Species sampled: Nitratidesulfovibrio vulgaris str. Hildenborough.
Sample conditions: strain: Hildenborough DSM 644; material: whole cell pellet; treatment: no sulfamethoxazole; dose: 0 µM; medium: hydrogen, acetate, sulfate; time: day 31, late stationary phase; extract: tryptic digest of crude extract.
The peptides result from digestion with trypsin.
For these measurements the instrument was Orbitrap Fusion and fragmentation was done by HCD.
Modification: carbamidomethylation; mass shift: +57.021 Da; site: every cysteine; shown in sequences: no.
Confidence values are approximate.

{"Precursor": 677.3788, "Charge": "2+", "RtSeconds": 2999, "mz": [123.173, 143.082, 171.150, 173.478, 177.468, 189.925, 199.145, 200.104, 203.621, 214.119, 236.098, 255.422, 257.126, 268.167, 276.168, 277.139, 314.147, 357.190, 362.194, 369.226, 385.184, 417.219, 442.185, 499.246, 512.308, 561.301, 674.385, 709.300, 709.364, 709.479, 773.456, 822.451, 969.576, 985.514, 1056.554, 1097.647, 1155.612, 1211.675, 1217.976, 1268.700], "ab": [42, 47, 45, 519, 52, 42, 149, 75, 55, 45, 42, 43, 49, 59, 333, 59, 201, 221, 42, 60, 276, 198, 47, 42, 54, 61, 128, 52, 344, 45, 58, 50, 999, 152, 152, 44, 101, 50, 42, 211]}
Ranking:
1) VVVAYIPNEPPR	confident
Calculated monoisotopic mass: 1352.7452 Da
Share of listed intensity explained: 20%
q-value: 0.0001
From protein: Sulfite reductase, dissimilatory-type subunit beta (dsvB, P45575)
Protein positions: 301-312
Measured neutral mass: 1352.743 Da
Residues whose order the peaks leave open: P7-E9, P10-R12
Labelled peaks: 171.150 is a2; 199.145 is b2; 369.226 is y3; 709.364 is y6; 822.451 is y7; 985.514 is y8; 1056.554 is y9; 1155.612 is y10